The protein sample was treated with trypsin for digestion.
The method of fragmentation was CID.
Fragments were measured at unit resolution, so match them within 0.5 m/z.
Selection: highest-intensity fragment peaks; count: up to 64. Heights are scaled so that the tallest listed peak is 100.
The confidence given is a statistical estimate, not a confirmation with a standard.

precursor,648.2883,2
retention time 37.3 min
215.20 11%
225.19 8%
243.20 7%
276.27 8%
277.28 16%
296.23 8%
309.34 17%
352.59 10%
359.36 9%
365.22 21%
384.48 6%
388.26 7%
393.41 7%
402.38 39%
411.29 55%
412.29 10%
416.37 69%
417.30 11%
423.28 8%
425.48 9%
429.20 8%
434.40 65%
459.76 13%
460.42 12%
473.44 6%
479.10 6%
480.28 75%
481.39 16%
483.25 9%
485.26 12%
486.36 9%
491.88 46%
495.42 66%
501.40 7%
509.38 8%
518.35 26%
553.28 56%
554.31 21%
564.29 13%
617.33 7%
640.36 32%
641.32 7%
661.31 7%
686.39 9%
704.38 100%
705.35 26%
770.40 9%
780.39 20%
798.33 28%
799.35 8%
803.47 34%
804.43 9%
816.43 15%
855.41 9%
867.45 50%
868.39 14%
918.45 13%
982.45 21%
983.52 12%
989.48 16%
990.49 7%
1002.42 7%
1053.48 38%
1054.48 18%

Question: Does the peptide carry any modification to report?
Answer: Yes, the following: oxidation on M9.

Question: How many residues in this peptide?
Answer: Number of residues: 11.

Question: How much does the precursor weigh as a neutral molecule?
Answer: 1294.562 Da = 2 × (m/z − 1.00728).

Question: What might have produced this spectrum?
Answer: EIADYSHGM[+15.9949]TR [99%]

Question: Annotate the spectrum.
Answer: 215.20 = a2+, 225.19 = b2-H2O+, 243.20 = b2+, 276.27 = y2+, 296.23 = b3-H2O+, 309.34 = y5++, 411.29 = b4-H2O+, 412.29 = b4-H2O+ 13C, 423.28 = y3+, 429.20 = b4+, 434.40 = y7++, 480.28 = y4+, 481.39 = y4+ 13C, 491.88 = y8++, 564.29 = a5+, 617.33 = y5+, 661.31 = b6-H2O+, 686.39 = y6-H2O+, 704.38 = y6+, 705.35 = y6+ 13C, 798.33 = b7-H2O+, 799.35 = b7-H2O+ 13C, 816.43 = b7+, 855.41 = b8-H2O+, 867.45 = y7+, 868.39 = y7+ 13C, 982.45 = y8+, 983.52 = y8+ 13C, 1002.42 = b9-H2O+, 1053.48 = y9+, 1054.48 = y9+ 13C

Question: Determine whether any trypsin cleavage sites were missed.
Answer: None present.